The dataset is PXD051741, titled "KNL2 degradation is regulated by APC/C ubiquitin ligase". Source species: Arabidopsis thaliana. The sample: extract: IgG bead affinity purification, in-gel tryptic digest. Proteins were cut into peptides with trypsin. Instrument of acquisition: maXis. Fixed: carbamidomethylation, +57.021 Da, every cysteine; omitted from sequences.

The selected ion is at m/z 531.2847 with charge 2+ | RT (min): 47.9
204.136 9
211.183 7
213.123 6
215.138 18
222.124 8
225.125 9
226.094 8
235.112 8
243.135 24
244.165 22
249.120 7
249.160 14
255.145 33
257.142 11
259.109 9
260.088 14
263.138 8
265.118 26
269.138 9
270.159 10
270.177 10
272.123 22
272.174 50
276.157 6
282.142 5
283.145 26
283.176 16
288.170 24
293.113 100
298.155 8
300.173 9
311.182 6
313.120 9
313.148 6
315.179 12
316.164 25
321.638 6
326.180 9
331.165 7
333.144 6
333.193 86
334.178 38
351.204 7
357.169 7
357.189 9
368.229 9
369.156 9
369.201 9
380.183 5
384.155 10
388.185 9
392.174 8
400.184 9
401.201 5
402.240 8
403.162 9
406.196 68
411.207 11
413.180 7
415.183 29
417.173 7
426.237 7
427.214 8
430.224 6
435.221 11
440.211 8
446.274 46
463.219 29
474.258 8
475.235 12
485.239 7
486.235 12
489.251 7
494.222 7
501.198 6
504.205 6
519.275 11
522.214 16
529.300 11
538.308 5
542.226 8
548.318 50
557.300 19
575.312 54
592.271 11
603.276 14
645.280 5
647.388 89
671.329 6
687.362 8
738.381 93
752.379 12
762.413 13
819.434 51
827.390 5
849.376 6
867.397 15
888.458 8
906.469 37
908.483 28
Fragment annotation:
y2 +PR: 272.174
y4 +YI: 548.318
y5 +V: 647.388
y6 +D: 762.413
y7 +G: 819.434
y8 +S: 906.469
b2 +(ac)-IS: 243.135
b4 +GD: 415.183
y2-NH3: 255.145
y3-NH3: 368.229
y8-H2O: 888.458
b2-H2O: 225.125
b3-H2O: 282.142
a2: 215.138
int SGD: 260.088
int GDV: 272.123
Best candidate: (ac)-ISGDVYIPR (prob. 85%); or something else (prob. 15%)
Formula: C48H76N12O15
Calculated monoisotopic mass: 1060.5553 Da
Cleavages seen: 6 of 8
Protein: V-type proton ATPase catalytic subunit A (VHA-A, O23654)
Taxon: Arabidopsis thaliana
Observed mass: 1060.555 Da
Order not fixed by the main ion series: Y6-I7, P8-R9